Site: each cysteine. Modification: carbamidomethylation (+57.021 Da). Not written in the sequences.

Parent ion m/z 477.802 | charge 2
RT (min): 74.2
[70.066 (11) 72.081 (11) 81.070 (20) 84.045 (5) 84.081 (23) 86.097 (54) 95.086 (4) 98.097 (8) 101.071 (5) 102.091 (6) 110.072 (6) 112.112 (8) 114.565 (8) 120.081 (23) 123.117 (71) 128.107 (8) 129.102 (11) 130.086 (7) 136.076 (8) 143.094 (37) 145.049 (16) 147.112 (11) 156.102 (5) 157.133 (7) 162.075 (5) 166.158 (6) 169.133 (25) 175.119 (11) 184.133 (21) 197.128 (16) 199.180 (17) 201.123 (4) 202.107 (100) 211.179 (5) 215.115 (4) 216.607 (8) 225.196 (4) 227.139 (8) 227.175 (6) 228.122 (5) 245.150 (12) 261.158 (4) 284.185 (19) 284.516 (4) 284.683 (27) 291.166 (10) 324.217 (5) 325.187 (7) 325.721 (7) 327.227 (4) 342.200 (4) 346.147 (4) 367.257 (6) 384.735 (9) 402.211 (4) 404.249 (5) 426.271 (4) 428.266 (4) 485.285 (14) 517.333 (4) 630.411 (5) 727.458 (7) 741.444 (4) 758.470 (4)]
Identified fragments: 147.11 y1 +K, 291.17 y3 +GS, 404.25 y4 +I, 517.33 y5 +L, 630.41 y6 +L, 758.47 y7 +Q, 197.13 b2 +[+26.0157]-VA, 325.19 b3 +Q, 129.10 y1-H2O, 130.09 y1-NH3, 741.44 y7-NH3, 98.10 a1, 169.13 a2, 426.27 internal-AQLL, 72.08 imm(V), 84.05 imm(Q-NH3), 84.08 imm(K-NH3), 86.10 imm(L/I), 101.07 imm(Q)
Putative IDs: {"[+26.0157]-VAQLLIGSK": "likely"}

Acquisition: The biological source of the sample is Mus musculus. Experimental condition: strain: C57BL/6; material: jejunum enterocytes. Digestion protease: trypsin. Frag. method: HCD.